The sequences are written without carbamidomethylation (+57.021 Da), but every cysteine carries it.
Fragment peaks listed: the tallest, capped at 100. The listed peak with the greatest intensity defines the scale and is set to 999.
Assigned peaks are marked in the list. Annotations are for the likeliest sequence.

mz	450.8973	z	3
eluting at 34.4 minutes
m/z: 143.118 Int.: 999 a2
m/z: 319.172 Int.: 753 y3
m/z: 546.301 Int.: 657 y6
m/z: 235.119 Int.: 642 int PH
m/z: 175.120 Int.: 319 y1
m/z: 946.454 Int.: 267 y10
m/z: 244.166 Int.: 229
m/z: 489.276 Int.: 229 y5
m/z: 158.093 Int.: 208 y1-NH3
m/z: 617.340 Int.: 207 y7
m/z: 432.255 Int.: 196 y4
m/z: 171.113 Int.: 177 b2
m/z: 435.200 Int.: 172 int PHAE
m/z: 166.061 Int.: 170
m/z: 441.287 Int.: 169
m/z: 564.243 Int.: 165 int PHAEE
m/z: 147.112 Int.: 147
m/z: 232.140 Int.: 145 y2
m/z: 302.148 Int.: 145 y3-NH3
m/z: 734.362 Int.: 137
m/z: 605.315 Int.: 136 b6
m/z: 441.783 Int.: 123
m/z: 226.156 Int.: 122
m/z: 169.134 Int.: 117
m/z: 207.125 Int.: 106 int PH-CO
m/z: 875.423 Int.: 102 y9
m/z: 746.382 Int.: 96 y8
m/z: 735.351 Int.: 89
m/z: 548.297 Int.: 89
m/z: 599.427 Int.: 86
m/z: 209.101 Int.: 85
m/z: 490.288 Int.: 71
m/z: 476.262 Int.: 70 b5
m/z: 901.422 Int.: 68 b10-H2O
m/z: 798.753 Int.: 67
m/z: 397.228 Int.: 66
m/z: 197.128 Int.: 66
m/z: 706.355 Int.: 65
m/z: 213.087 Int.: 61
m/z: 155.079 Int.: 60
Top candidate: GLPHAEEAGGLSGR (0.99)
PTMs: none
Mass error: +1.0 ppm
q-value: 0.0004
From protein: Dihydroorotate dehydrogenase (quinone) (pyrD, Q1LP27)
Location: 262-275
Taxon: Cupriavidus metallidurans
Residues the ladder does not order: G1-L2, P3-H4

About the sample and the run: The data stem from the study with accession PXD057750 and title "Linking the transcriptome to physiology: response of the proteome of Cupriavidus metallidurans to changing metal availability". Sample from Cupriavidus metallidurans CH34. Cupriavidus metallidurans CH34 and its plasmid-free derivative AE104 were challenged with a toxic metal mix or starved of metals with EDTA and compared with untreated controls. Label-free bottom-up proteomics measured the proteome changes after 3 hours (1.5 cell duplications), in soluble and membrane fractions. The peptides come from proteins digested with trypsin. These are HCD spectra acquired on Orbitrap Exploris 480.